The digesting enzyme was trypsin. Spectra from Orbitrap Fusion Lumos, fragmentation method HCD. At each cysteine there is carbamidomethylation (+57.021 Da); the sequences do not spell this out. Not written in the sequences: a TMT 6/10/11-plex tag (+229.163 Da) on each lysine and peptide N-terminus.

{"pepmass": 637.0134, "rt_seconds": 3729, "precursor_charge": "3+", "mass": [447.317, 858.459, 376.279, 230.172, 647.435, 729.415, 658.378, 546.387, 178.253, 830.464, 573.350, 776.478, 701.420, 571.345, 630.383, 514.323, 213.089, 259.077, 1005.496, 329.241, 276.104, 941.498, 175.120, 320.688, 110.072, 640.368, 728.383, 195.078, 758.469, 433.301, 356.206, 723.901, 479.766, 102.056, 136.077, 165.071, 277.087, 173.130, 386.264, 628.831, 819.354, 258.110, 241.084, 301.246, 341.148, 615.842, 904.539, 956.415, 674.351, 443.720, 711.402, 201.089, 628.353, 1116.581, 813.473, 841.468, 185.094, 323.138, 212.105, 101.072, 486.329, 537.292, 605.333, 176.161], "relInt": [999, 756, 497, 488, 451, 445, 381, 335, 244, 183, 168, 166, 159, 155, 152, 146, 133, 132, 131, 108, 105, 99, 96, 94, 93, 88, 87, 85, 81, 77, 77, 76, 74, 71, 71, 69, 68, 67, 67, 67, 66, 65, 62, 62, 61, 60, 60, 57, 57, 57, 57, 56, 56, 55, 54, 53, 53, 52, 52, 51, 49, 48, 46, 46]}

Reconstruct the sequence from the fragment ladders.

Given a precursor m/z of 637.0134 and a charge of 3+, the neutral mass equals 1908.018 Da.

Reading from the C-terminal end, the y series starts at water plus a proton (19.018):
y1 376.279: +357.261 = K(+229.16)
y2 447.317: +71.038 = A
y3 546.387: +99.070 = V
y4 647.435: +101.048 = T
y5 776.478: +129.043 = E
y6 904.539: +128.061 = Q
Gap from the last y ion to MH+: 1004.49 = a gap, not read here

b ions: N-terminus first, starting mass one proton (1.007):
b1 329.241: +328.234 = V with the terminal +229.16
b2 386.264: +57.023 = G
b3 514.323: +128.059 = Q
b4 571.345: +57.022 = G
b5 658.378: +87.033 = S
b6 729.415: +71.037 = A
b7 858.459: +129.044 = E
b8 1005.496: +147.037 = M(+15.99)

So the match is VGQGSAEM[Oxidation]QETVAK, and its mass works out to 1908.003 Da.

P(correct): 99%
Annotation: 101.072 = immonium Q, 102.056 = immonium E, 201.089 = int AE, 230.172 = tag ion, 258.110 = int QE, 259.077 = int EM[Oxidation]-H2O, 276.104 = int M[Oxidation]Q, 277.087 = int EM[Oxidation], 301.246 = a1, 329.241 = b1, 376.279 = y1, 386.264 = b2, 447.317 = y2, 486.329 = a3, 514.323 = b3, 546.387 = y3, 571.345 = b4, 630.383 = a5, 640.368 = b5-H2O, 647.435 = y4, 658.378 = b5, 701.420 = a6, 711.402 = b6-H2O, 729.415 = b6, 758.469 = y5-H2O, 776.478 = y5, 830.464 = a7, 858.459 = b7, 904.539 = y6, 941.498 = b8-CH4SO, 1005.496 = b8